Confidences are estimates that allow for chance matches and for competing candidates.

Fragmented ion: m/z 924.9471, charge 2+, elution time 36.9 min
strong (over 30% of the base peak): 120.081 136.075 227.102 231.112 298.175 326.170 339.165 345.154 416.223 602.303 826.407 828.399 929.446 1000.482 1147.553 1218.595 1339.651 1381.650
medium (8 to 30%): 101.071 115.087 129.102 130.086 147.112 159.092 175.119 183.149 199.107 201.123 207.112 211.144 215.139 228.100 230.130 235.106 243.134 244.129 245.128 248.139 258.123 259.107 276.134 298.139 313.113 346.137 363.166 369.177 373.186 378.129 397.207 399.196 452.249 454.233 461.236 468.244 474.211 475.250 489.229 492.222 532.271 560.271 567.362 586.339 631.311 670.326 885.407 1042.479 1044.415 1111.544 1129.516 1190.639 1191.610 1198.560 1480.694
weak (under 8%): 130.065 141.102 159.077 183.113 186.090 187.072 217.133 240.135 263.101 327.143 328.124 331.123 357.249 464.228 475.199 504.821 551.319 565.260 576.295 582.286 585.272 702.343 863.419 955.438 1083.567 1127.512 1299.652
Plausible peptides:
#1 AAPEVYAFATPEWPGSR - 99%
Modifications: none | Elemental formula: C86H121N21O25 | Error: -2.5 ppm | Share of listed intensity explained: 40% | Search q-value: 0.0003 | Neutral mass: 1847.880 Da
Peaks accounted for:
ion	m/z
immonium F	120.081
internal-PEV	326.170
y(7)	828.399
y(10)	1147.553
y(12)	1381.650
y(9)	1000.482
y(11)	1218.595
y(8)	929.446
y(4)	416.223
immonium Y	136.075
y(5)	602.303
y(1)	175.119
internal-APEV	397.207
y(4)-17	399.196
b(4)	369.177
immonium W	159.092
b(6)	631.311
internal-PEVYA	560.271
internal-APE	298.139
b(5)	468.244
a(2)	115.087
y(5)-17	585.272
b(7)	702.343
b(3)	240.135

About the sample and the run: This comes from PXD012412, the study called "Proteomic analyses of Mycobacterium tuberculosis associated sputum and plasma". The study's record names Mycobacterium tuberculosis and Homo sapiens. Sample details: material: blood plasma; extract: FASP tryptic digest. Digest: trypsin. Fragmentation was carried out by HCD, with Q Exactive as the instrument.